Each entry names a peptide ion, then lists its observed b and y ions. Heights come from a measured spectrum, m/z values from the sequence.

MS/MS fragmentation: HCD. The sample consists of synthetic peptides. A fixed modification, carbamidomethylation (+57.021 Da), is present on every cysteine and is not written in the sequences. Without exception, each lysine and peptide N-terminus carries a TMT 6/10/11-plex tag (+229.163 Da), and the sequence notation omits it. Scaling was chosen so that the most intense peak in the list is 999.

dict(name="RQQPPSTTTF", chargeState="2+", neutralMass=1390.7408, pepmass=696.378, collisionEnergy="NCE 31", mz_array=[166.086,267.134,368.182,386.271,418.751,462.267,469.229,512.790,514.330,563.314,613.838,642.388,653.314,739.441,750.367,923.526,1024.574,1125.621,1226.669], intensity_array=[170,360,30,100,110,220,20,370,140,699,819,929,110,90,999,120,160,160,50], ion=["y1","y2","y3","b1","b5++","b6++","y4","b7++","b2","b8++","b9++","b3","y6","b4","y7","b6","b7","b8","b9"])

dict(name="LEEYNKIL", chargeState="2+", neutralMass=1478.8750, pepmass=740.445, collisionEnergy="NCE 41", mz_array=[343.254,472.297,601.339,602.444,618.355,674.897,716.487,764.403,878.446,1008.593,1137.635], intensity_array=[609,799,999,280,420,100,340,549,529,200,220], ion=["b1","b2","b3","y3","b6++","b7++","y4","b4","b5","y6","y7"])

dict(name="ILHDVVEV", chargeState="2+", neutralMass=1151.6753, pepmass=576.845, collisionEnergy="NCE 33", mz_array=[247.129,343.254,346.197,354.716,404.250,453.784,456.338,518.305,593.397,708.424,807.493,906.561], intensity_array=[20,20,20,999,649,180,50,140,30,130,90,40], ion=["y2","b1","y3","b4++","b5++","b6++","b2","b7++","b3","b4","b5","b6"])

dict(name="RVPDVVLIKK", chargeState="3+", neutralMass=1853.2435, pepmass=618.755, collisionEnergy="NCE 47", mz_array=[193.639,349.213,367.270,376.276,386.271,398.748,423.812,448.282,480.355,485.340,504.824,529.889,579.423,685.463,697.419,733.534,796.488,846.618,895.556,959.702,1008.640,1121.724], intensity_array=[23,662,35,953,999,70,70,70,81,128,46,70,151,116,848,163,105,93,93,93,81,58], ion=["b1++","b4++","y2++","y1","b1","b5++","y3++","b6++","y4++","b2","b7++","y5++","y6++","y8++","b4","y2","b5","y3","b6","y4","b7","b8"])

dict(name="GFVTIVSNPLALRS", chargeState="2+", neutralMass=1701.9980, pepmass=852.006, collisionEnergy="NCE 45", mz_array=[262.151,287.192,375.235,429.246,434.260,446.272,533.328,634.376,635.380,656.409,747.460,770.452,846.529,857.484,933.561,956.552,1047.604,1069.636,1170.684,1269.753,1441.862], intensity_array=[120,899,70,50,929,130,579,999,180,220,649,70,230,90,140,80,130,60,70,40,20], ion=["y2","b1","y3","y8++","b2","y4","b3","b4","y12++","y6","b5","y7","b6","y8","b7","y9","b8","y10","y11","y12","b12"])

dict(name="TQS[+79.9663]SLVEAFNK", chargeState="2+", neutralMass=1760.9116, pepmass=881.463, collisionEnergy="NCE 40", mz_array=[331.218,376.276,459.276,490.319,637.387,708.424,837.467,925.459,936.535,1049.619,1136.651], intensity_array=[360,999,250,380,260,310,250,70,100,40,50], ion=["b1","y1","b2","y2","y3","y4","y5","b6","y6","y7","y8"])

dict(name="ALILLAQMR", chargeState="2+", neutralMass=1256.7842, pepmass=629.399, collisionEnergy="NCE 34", mz_array=[175.119,301.207,414.291,505.255,527.375,618.339,640.460,731.423,753.544,824.581,844.507,952.639,957.591], intensity_array=[999,759,639,140,699,280,999,539,500,490,549,390,559], ion=["y1","b1","b2","y4","b3","y5","b4","y6","b5","b6","y7","b7","y8"])